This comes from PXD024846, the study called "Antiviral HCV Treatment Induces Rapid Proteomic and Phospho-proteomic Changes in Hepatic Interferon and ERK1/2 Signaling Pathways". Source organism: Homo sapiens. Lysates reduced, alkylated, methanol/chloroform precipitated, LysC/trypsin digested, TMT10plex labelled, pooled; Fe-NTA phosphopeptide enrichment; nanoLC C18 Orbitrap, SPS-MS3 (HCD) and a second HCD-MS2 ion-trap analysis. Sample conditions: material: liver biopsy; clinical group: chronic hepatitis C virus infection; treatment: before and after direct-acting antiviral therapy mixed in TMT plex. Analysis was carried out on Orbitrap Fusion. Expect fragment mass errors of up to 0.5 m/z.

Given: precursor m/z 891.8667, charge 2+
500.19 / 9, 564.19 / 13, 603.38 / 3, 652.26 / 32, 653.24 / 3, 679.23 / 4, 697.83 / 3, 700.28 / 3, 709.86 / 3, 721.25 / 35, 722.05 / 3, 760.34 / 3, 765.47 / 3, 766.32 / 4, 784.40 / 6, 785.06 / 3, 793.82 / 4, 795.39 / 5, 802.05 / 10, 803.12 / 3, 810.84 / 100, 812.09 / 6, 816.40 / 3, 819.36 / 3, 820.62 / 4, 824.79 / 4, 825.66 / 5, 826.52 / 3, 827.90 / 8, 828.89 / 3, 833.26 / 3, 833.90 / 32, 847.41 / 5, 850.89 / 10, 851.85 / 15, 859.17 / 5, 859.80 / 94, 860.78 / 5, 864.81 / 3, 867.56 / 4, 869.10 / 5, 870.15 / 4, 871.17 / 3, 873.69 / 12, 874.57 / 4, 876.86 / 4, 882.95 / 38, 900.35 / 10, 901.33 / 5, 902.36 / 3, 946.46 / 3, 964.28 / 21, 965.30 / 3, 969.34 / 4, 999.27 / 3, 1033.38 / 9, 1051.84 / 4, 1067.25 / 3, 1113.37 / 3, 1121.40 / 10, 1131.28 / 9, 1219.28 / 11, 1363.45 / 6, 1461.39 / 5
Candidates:
* [TMT6plex]-FC[Carbamidomethyl]DS[Phospho]PTSDLEM[Oxidation]R	near certain, 99%
PTMs: a TMT 6/10/11-plex tag on the N-terminus, carbamidomethylation on C2, phosphorylation on S4 and oxidation on M11; Precursor mass error: -0.9 ppm; Source protein: Zinc finger protein 609 (ZNF609, O15014); Protein positions: 355-366; Species: Homo sapiens; Measured neutral mass: 1781.719 Da; Stretches of unproven order: F1-D3, P5-T6, L9-E10, M11-R12
Annotated peaks:
* 564.19 = y4
* 652.26 = b3
* 653.24 = b3 iso1
* 679.23 = y5
* 721.25 = b4-H3PO4
* 722.05 = b4-H3PO4 iso1
* 766.32 = y6
* 882.95 = precursor-H2O²⁺
* 964.28 = y8
* 965.30 = y8 iso1
* 999.27 = b6-H2O
* 1033.38 = y9-H3PO4
* 1113.37 = y9-H2O
* 1121.40 = b8-H3PO4
* 1131.28 = y9
* 1219.28 = b8
* 1363.45 = b10-H3PO4
* 1461.39 = b10